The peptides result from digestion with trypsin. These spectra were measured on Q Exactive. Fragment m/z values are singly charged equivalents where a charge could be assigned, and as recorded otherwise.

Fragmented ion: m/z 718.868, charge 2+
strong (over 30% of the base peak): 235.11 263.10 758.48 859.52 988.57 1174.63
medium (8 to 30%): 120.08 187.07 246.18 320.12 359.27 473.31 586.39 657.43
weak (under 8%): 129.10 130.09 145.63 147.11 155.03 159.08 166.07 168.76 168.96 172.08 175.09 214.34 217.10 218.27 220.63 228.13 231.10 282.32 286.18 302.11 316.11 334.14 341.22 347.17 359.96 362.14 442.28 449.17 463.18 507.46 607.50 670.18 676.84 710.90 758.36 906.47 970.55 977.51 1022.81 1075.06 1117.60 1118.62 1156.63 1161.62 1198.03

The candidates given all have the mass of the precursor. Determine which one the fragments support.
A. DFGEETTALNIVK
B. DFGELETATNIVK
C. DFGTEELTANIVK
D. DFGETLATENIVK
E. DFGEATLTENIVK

DFGEETTALNIVK, candidate A. The b and y ions that match come to 14 for A, 10 for B, 9 for C, 10 for D and 10 for E.

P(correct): 0.99
Fragment annotation: y1 at 147.11, y2 at 246.18, y3 at 359.27, y4 at 473.31, y5 at 586.39, y6 at 657.43, y7 at 758.48, y8 at 859.52, y9 at 988.57, y10 at 1117.60, y11 at 1174.63, b2 at 263.10, b3 at 320.12, b4 at 449.17, y1-H2O at 129.10, y1-NH3 at 130.09, y9-H2O at 970.55, y11-H2O at 1156.63, b3-H2O at 302.11, a2 at 235.11, int GE-CO at 159.08, int GE at 187.07, int LN at 228.13, int ET at 231.10, int TAL at 286.18, int GEE at 316.11, int FGE at 334.14, int LNI at 341.22, int FGEE at 463.18, imm F at 120.08